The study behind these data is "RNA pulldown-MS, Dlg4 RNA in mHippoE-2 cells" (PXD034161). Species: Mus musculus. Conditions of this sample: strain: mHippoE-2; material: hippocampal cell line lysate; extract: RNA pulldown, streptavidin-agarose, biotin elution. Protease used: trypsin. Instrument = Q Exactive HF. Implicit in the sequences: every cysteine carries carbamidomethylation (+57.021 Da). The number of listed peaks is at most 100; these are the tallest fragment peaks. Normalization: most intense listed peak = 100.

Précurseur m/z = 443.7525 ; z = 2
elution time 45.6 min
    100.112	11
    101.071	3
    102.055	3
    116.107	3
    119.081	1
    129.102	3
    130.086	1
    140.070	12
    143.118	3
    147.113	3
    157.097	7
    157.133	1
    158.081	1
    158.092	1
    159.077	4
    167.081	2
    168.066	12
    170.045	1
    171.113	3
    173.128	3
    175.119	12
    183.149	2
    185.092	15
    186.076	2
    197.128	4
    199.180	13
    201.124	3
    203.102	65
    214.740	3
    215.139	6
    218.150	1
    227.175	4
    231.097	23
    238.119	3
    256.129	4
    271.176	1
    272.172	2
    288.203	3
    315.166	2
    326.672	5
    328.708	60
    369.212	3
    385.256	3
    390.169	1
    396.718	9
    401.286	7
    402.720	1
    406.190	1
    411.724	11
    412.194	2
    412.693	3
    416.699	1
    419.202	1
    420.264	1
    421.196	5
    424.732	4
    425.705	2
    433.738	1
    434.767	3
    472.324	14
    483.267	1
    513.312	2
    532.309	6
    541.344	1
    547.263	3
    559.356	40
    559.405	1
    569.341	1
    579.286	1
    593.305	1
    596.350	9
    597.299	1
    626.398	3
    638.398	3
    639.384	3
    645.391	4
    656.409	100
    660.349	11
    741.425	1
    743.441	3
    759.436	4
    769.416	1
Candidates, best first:
#1 TEPSALLR | confident, 99%
Molecular formula: C38H67N11O13
Precursor mass error: -1.7 ppm
Intensity explained: 66%
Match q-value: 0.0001
Protein's organism: Mus musculus
Measured neutral mass: 885.490 Da
Order not fixed by the main ion series: T1-E2
Explained peaks: 102.055 is immonium E; 157.097 is internal PS-28; 158.092 is y1-17; 159.077 is internal SA; 167.081 is internal PS-18; 175.119 is y1; 185.092 is internal PS; 199.180 is internal LL-28; 203.102 is a2; 227.175 is internal LL; 231.097 is b2; 238.119 is internal PSA-18; 256.129 is internal PSA; 271.176 is y2-17; 288.203 is y2; 328.708 is y6^2; 369.212 is internal PSAL; 401.286 is y3; 472.324 is y4; 541.344 is y5-18; 559.356 is y5; 638.398 is y6-18; 639.384 is y6-17; 656.409 is y6